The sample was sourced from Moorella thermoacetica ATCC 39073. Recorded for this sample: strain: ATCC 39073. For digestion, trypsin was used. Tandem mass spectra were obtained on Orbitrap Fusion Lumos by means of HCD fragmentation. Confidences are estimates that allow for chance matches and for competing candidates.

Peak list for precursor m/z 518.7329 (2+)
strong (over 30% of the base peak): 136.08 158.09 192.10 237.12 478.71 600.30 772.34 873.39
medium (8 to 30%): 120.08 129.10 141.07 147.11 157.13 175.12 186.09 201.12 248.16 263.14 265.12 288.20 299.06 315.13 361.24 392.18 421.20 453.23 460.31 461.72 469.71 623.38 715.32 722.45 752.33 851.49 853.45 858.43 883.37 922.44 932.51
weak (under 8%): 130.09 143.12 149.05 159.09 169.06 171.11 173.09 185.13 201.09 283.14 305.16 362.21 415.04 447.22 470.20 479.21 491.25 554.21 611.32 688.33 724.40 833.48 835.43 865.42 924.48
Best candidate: YTGDFMFR 0.99
Molecular formula: C48H65N11O13S; Precursor error: +2.7 ppm; Share of listed intensity explained: 40%; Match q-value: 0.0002; Source protein: Xanthine dehydrogenase, molybdenum binding subunit apoprotein (Moth_1960, Q2RH31); Location: 25-32; Protein's organism: Moorella thermoacetica; Measured neutral mass: 1035.451 Da; Residues the ladder does not order: M6-F7
Annotated peaks: 120.08 -> imm(F), 136.08 -> imm(Y), 158.09 -> y1-NH3, 175.12 -> y1, 237.12 -> a2, 265.12 -> b2, 305.16 -> y2-NH3, 453.23 -> y3, 600.30 -> y4, 715.32 -> y5, 772.34 -> y6, 873.39 -> y7